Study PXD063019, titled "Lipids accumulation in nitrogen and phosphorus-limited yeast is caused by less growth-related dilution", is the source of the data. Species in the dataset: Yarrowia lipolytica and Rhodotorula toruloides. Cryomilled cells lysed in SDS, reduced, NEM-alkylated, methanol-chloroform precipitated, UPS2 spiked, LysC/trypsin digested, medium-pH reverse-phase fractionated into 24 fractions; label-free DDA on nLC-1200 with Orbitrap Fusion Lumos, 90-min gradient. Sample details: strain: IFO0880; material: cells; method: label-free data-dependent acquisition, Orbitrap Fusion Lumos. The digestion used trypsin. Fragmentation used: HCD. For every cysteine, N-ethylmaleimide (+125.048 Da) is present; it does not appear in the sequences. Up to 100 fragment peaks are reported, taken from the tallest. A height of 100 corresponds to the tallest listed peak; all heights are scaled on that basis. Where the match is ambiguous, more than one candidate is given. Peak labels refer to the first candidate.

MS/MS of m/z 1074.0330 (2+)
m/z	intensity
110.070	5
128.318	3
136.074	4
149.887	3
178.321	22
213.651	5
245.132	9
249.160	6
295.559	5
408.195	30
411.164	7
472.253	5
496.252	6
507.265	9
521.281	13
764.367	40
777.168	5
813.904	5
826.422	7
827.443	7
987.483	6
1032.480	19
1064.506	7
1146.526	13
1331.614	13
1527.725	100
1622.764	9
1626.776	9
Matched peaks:
472.253	y4
1032.480	y10
1146.526	y11
1331.614	y13
1527.725	y15
764.367	y15++
1626.776	y16
813.904	y16++
245.132	b2
408.195	b3
521.281	b4
496.252	internal-PVGQN
507.265	internal-MYIV
136.074	imm(Y)
Best candidate: IMYIVPVGQNPSGSTMPAER
Assignment confidence: strong
Other candidates: none close
PTMs: none; Elemental formula: C93H151N25O29S2; Calculated mass: 2146.0551 Da; Protein: Pyridoxal phosphate-dependent transferase (FGENESH: predicted gene_6.377, A0A0K3CCW5); Precursor neutral mass: 2146.051 Da; Peptide ends: one end was not made by the enzyme; Order not shown by the fragments: I1-M2, P6-V7, G8-Q9, P11-M16, P17-R20